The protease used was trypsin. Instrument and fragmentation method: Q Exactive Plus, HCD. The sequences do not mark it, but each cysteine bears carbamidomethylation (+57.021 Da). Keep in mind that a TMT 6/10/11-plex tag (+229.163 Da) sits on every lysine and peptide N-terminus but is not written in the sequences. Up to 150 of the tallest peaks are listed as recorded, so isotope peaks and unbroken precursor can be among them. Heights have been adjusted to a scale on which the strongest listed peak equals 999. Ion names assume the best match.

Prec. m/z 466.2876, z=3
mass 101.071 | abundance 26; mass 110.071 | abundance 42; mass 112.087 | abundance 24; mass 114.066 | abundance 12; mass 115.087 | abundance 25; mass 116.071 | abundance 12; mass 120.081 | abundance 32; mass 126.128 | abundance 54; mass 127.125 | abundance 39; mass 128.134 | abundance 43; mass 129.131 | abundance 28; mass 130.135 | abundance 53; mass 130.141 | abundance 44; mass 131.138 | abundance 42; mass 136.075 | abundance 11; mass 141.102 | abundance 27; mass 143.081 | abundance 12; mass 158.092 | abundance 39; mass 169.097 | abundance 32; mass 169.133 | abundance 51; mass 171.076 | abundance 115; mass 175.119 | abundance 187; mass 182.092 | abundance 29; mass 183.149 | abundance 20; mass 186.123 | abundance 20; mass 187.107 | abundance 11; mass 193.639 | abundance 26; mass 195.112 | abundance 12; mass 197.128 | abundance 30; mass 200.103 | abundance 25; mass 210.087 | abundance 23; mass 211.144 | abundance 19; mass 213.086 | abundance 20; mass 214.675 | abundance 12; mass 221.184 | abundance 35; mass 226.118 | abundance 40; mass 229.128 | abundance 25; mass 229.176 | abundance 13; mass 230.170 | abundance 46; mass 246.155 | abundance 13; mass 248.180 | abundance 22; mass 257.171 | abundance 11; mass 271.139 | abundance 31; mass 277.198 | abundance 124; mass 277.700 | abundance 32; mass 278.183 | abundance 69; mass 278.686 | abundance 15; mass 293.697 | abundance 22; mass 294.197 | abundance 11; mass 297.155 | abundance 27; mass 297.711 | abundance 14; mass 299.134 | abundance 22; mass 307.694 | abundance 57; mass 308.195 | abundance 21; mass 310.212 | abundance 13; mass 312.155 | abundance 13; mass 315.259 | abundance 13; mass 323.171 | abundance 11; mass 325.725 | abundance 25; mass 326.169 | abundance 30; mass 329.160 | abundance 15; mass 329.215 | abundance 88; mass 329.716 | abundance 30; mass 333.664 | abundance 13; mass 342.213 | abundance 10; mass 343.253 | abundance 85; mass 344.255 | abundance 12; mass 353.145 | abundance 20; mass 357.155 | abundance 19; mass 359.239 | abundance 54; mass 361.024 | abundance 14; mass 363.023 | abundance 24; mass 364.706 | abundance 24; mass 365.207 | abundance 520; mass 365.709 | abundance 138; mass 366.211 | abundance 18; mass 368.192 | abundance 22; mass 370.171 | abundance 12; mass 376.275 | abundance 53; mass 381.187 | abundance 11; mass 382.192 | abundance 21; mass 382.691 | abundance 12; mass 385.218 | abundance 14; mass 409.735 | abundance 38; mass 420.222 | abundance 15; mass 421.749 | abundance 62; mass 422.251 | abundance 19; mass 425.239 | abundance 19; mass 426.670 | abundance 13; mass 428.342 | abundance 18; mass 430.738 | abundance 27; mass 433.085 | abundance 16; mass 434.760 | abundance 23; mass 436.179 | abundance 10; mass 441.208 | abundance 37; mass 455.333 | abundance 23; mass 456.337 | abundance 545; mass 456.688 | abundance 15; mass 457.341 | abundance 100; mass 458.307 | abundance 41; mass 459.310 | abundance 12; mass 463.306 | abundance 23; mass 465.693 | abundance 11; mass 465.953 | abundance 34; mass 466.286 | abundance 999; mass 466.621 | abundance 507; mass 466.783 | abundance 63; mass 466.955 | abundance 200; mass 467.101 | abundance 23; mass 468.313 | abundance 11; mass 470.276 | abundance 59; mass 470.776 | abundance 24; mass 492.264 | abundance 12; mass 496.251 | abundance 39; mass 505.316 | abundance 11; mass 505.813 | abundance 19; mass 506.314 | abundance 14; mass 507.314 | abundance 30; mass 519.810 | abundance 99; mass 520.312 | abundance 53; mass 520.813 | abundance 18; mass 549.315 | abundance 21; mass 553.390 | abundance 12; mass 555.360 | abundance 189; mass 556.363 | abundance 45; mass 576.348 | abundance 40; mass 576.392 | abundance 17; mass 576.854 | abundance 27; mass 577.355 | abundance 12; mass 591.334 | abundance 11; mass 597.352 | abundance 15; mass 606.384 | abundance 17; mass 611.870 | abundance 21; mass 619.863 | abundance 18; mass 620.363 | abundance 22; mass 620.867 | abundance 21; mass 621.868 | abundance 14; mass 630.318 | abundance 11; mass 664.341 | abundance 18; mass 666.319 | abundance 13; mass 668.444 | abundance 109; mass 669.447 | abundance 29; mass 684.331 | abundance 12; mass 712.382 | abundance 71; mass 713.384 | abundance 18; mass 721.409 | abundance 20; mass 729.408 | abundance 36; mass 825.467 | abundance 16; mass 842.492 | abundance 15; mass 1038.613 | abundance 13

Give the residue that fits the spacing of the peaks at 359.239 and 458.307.
Observed 99.068, residue mass 99.068, matched to valine (V).

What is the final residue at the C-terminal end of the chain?
It is arginine (R).

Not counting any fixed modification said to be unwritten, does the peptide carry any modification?
Nope.

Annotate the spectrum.
imm. R-NH3: 112.09
reporter: 126.13
reporter: 127.13
reporter: 128.13
reporter: 129.13
reporter: 130.14
reporter: 130.14
reporter: 131.14
y1-NH3: 158.09
internal PV-CO: 169.13
y1: 175.12
internal IP-CO: 183.15
b1 2+: 193.64
internal PV: 197.13
internal IP: 211.14
y2-NH3: 229.13
cleaved tag: 230.17
y2: 246.16
y5 2+: 278.18
y5 2+ 13C: 278.69
b3 2+: 307.69
b3 2+ 13C: 308.20
internal IPV: 310.21
internal DIP: 326.17
y3-NH3: 342.21
y3: 359.24
b4 2+: 365.21
b4 2+ 13C: 365.71
b4 2+ 13C2: 366.21
b5 2+: 421.75
b5 2+ 13C: 422.25
internal DIPV: 425.24
y4: 458.31
y4 13C: 459.31
precursor 3+: 466.29
precursor 3+ 13C: 466.62
precursor 3+ 13C2: 466.96
b2-NH3: 468.31
b6 2+: 470.28
b6 2+ 13C: 470.78
b7 2+: 519.81
b7 2+ 13C: 520.31
b7 2+ 13C2: 520.81
y5: 555.36
y5 13C: 556.36
b8 2+: 576.35
b8 2+ 13C: 576.85
b8 2+ 13C2: 577.36
b3-NH3: 597.35
b9 2+: 611.87
y6: 668.44
y6 13C: 669.45
b4-NH3: 712.38
b4-NH3 13C: 713.38
b4: 729.41
b5-NH3: 825.47
b5: 842.49
b7: 1038.61

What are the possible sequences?
* RVEDIPVLAR | 0.99

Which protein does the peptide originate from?
Hydrogenase (DQK91_14380, A0A6P1ZEV2), residues 372 to 381.

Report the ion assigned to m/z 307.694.
Peak m/z 307.694 -> b3 2+: the first 3 residues (RVE), charge 2+.

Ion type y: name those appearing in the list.
y1, y2, y3, y4, y5 and y6.